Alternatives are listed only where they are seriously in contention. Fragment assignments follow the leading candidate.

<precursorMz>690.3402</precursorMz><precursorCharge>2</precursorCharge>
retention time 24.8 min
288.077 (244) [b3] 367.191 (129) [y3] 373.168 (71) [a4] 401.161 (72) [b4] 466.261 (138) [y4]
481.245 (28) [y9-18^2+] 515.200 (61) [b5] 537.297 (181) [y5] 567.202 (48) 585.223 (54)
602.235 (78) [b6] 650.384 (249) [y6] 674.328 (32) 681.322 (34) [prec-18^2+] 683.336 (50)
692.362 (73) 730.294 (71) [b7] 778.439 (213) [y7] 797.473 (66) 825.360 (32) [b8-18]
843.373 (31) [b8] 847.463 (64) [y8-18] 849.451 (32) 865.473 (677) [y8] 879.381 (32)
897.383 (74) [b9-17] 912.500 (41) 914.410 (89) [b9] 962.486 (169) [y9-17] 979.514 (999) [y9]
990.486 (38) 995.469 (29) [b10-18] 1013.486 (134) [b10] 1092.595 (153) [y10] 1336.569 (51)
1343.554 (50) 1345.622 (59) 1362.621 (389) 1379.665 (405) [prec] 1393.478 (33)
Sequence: DGDINSQLAVGYK
Reliability: 99%
Not ruled out: -
PTMs: none; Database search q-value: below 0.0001; Source protein: VID27-domain-containing protein (PDIGIT_LOCUS8366, A0A9W4XW07); Position in protein: 423-435; Organism: Periconia digitata; Measured neutral mass: 1378.666 Da; Residues whose order the peaks leave open: D1-D3, G11-K13

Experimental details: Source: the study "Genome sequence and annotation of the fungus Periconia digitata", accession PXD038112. Organism of origin: Periconia digitata. Sample conditions: strain: Y3 (CNCM I-4278); material: mycelium. The proteins were cleaved with trypsin. Data acquired on timsTOF Pro.